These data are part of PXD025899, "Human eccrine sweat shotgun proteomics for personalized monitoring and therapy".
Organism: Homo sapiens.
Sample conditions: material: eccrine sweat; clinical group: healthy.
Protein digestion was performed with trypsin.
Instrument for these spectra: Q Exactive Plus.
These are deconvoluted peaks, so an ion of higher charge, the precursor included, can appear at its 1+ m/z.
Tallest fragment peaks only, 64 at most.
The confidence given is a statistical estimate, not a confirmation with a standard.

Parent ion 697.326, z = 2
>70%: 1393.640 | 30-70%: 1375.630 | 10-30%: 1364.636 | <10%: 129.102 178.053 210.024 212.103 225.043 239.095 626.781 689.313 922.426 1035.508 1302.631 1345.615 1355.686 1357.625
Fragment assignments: none made
Peptide: unidentified
Precursor neutral mass: 1392.637 Da